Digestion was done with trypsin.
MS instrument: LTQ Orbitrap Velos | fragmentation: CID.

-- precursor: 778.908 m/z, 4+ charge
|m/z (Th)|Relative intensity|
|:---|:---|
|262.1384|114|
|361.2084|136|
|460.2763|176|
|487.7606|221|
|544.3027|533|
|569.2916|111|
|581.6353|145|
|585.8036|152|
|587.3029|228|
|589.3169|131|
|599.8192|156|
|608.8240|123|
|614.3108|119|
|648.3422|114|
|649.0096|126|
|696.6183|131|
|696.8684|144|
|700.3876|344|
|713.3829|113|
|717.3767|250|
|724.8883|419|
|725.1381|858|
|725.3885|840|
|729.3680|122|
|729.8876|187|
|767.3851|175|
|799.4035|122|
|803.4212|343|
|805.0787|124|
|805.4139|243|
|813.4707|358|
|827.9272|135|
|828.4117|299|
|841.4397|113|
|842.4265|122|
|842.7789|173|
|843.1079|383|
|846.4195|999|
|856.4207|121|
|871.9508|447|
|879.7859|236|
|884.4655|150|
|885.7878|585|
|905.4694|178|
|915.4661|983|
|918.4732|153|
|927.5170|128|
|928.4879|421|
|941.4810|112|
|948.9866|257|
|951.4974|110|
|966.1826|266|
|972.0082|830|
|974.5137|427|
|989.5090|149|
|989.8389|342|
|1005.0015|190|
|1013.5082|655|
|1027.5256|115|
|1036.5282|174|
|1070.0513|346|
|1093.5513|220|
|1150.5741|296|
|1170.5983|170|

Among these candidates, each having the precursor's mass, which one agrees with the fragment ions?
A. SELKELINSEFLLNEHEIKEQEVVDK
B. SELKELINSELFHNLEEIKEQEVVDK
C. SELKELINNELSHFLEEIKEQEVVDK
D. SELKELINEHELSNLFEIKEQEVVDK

Option: C; peptide: SELKELINNELSHFLEEIKEQEVVDK.

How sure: 99%
Fragment matches: y2 262.14; y3 361.21; y4 460.28; y5 589.32; y6 717.38; y7 846.42; y8 974.51; y8(2+) 487.76; y9(2+) 544.30; y10(2+) 608.82; y12(2+) 729.89; y13(2+) 803.42; y14(2+) 871.95; y14(3+) 581.64; y15(2+) 915.47; y16(2+) 972.01; y16(3+) 648.34; y17(2+) 1036.53; y18(2+) 1093.55; y18(3+) 729.37; y19(2+) 1150.57; y19(3+) 767.39; y20(3+) 805.08; y21(3+) 842.78; y22(3+) 885.79; y23(3+) 928.49; y23(4+) 696.62; y24(3+) 966.18; y24(4+) 724.89; b5 587.30; b6 700.39; b7 813.47; b8 927.52; b10 1170.60; b10(2+) 585.80; b14(2+) 827.93; b15(2+) 884.47; b16(2+) 948.99; b17(2+) 1013.51; b18(2+) 1070.05; b25(3+) 989.51; y7-18 828.41; y10-18(2+) 599.82; y17-18(2+) 1027.53; b5-18 569.29; b17-17(2+) 1005.00; y23(4+) 13C 696.87; y24(4+) 13C 725.14; y24(4+) 13C2 725.39; y20(3+) 13C 805.41; y21(3+) 13C 843.11; b25(3+) 13C 989.84